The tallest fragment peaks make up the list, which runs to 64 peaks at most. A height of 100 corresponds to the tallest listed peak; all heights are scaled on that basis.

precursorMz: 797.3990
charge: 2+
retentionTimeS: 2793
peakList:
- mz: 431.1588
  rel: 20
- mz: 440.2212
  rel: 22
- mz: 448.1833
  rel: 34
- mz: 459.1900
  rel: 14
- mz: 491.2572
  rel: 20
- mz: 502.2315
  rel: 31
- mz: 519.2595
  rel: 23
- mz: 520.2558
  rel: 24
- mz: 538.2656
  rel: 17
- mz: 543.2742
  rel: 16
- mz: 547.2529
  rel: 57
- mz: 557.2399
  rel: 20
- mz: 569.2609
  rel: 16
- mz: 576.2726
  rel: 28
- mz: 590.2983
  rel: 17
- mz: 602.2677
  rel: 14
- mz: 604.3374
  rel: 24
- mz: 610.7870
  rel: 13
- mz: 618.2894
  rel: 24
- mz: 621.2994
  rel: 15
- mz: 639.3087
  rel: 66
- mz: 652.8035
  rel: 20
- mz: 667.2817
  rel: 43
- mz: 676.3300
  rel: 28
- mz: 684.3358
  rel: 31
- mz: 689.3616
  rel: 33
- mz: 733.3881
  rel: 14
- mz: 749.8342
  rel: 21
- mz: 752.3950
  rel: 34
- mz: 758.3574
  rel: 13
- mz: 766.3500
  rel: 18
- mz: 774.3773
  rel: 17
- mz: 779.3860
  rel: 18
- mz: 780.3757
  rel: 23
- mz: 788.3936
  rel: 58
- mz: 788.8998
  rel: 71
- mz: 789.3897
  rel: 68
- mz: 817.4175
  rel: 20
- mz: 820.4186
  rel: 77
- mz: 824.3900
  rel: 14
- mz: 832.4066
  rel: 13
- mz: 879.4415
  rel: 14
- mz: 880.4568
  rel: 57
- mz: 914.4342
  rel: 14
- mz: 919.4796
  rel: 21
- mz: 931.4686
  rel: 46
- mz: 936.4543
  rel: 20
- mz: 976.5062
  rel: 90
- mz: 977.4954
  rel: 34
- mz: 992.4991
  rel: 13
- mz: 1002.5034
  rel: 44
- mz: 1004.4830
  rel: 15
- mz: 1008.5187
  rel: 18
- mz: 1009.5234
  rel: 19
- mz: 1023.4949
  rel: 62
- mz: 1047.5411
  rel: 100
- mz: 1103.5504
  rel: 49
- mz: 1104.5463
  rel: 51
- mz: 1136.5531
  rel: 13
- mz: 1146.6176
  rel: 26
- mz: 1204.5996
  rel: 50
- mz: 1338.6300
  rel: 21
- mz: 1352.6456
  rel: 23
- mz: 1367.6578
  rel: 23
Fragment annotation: none made
Candidate peptides: no reliable match

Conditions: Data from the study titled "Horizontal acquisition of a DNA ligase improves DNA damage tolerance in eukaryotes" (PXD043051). This one is from Adineta vaga. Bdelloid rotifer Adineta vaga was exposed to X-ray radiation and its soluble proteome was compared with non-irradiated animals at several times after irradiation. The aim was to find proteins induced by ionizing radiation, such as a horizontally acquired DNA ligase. Sample details: material: whole animal soluble protein extract. The enzyme used for digestion was trypsin. Mass spectrometer: timsTOF Pro.